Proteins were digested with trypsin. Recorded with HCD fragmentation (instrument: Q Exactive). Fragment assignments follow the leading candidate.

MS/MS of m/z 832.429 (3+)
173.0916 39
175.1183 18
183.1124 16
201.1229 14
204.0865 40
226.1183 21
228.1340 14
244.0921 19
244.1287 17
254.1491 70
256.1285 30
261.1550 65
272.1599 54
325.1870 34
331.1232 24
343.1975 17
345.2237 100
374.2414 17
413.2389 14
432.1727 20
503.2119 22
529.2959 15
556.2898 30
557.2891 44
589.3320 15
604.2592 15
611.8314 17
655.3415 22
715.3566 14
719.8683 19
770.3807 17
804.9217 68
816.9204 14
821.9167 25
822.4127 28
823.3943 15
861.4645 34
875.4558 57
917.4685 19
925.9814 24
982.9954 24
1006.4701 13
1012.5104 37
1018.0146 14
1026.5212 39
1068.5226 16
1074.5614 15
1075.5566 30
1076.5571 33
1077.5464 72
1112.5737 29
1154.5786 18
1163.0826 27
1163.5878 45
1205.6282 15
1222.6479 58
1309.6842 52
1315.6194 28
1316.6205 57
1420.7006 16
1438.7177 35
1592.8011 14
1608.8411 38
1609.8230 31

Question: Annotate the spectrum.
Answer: 254.1491 b3-H2O; 804.9217 y14++; 261.1550 y2; 1222.6479 y11; 875.4558 y8; 272.1599 b3; 1309.6842 y12; 1163.5878 y21++ isotope; 1026.5212 y18++; 173.0916 TA internal; 1608.8411 y14; 1012.5104 y9; 1438.7177 y13; 325.1870 b4-H2O; 861.4645 y15++; 1112.5737 y20++; 1163.0826 y21++; 982.9954 y17++; 925.9814 y16++; 331.1232 SNE internal; 655.3415 y12++; 432.1727 TSNE internal; 244.0921 NE internal; 917.4685 y16-NH3++; 719.8683 y13++; 1154.5786 y21-NH3++; 611.8314 y11++; 244.1287 y2-NH3; 374.2414 y3; 343.1975 b4; 1068.5226 y19-NH3++; 183.1124 VT-H2O internal; 1420.7006 y13-H2O; 589.3320 y5; 1205.6282 y11-NH3; 201.1229 VT internal; 228.1340 IN internal; 1018.0146 y18-NH3++; 413.2389 EIK[+42.0106] internal

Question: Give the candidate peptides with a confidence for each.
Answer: AVTATSNEIK[+42.0106]ESPLHGTQNTINK
Confidence: 99%
Close rivals: nothing close

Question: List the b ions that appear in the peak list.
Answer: b3 and b4.

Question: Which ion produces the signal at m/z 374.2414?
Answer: m/z 374.2414: y3, the last 3 residues (INK), charge 1+.

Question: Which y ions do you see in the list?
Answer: y2, y3, y5, y8, y9, y11, y12, y13, y14, y15, y16, y17, y18, y20 and y21.

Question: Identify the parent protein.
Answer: Avidin (AVD, P02701, Gallus gallus), residues 60 to 82.